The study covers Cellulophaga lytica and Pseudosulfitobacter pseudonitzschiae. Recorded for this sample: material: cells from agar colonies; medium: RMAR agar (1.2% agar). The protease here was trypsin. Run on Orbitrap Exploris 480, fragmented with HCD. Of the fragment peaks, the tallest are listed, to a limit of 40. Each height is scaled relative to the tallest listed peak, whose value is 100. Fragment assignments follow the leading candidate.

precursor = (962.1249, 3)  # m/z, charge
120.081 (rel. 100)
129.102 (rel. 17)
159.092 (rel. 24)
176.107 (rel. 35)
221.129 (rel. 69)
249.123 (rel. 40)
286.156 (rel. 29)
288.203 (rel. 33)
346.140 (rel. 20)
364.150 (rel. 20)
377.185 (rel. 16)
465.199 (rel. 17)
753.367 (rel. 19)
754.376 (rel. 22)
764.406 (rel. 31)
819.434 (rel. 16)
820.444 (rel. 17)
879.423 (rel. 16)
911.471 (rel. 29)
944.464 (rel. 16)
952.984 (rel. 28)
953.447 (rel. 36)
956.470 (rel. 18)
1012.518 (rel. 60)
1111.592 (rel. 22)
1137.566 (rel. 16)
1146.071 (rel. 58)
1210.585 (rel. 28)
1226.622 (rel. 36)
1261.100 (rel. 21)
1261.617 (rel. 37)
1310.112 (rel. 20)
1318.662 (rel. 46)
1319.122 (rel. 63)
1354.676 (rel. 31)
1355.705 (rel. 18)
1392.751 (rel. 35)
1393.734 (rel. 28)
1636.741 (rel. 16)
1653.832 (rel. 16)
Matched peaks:
| m/z | ion |
|---|---|
| 764.406 | y6 |
| 911.471 | y7 |
| 1012.518 | y8 |
| 1111.592 | y9 |
| 1226.622 | y10 |
| 1354.676 | y11 |
| 1653.832 | y13 |
| 1146.071 | y19²⁺ |
| 1210.585 | y20²⁺ |
| 1261.100 | y21²⁺ |
| 879.423 | y22³⁺ |
| 249.123 | b2 |
| 364.150 | b3 |
| 465.199 | b4 |
| 129.102 | y1-H2O |
| 1137.566 | y19-NH3²⁺ |
| 1310.112 | y22-NH3²⁺ |
| 346.140 | b3-H2O |
| 221.129 | a2 |
| 120.081 | Imm-F |
| 159.092 | Imm-W |
Rank 1: FTDTEGNSEHIWIQDVTFNNNKFK - 90%
Elemental formula: C129H186N34O42 | Error: +2.2 ppm | Share of listed intensity explained: 57% | Bond coverage: 11 of 23 | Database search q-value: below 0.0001 | Organism: Cellulophaga lytica | Neutral mass: 2883.353 Da | Order not fixed by the main ion series: F1-T2, G6-I11, W12-I13, N19-K24